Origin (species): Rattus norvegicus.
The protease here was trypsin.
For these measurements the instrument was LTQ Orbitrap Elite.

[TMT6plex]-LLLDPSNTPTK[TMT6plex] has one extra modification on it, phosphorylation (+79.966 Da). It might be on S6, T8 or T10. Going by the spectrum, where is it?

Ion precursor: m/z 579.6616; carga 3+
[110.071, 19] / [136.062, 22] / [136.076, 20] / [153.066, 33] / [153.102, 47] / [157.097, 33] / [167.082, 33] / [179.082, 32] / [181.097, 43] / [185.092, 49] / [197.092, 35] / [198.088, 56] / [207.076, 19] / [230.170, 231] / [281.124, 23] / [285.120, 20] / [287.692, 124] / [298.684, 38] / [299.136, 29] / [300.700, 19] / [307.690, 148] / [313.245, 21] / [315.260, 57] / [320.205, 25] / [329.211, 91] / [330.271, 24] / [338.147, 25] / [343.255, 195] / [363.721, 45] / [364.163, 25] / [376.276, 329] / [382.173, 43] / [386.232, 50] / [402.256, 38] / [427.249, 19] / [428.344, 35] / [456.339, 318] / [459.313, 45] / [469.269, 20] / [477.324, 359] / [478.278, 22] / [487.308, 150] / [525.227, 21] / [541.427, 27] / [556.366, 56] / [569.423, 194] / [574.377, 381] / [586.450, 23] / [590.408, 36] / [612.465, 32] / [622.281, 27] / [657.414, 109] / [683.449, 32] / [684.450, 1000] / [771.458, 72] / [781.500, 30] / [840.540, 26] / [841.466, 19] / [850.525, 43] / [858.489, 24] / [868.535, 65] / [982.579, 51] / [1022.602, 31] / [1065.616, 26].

Modification at T8 explains b6+ at 868.535 and b7+ at 982.579; modification at S6 does not. y3++ at 287.692, y2+ at 477.324 and y3+ at 574.377 will fit T8 but will not fit T10. The modification is on T8: [TMT6plex]-LLLDPSNT[Phospho]PTK[TMT6plex].

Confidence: near certain
Ion assignments:
157.097	PS-CO internal
167.082	PS-H2O internal
185.092	PS internal
230.170	intact tag
281.124	PSN-H2O internal
287.692	y3++
299.136	PSN internal
315.260	a1+
329.211	y4-H3PO4++
343.255	b1+
376.276	y1+
386.232	y5-H3PO4++
428.344	a2+
456.339	b2+
459.313	y2-H2O+
477.324	y2+
478.278	y7-H3PO4++
541.427	a3+
556.366	y3-H2O+
569.423	b3+
574.377	y3+
657.414	y4-H3PO4+
684.450	b4+
771.458	y5-H3PO4+
781.500	b5+
840.540	a6+
850.525	b6-H2O+
858.489	y6-H3PO4+
868.535	b6+
982.579	b7+
1065.616	b8-H3PO4+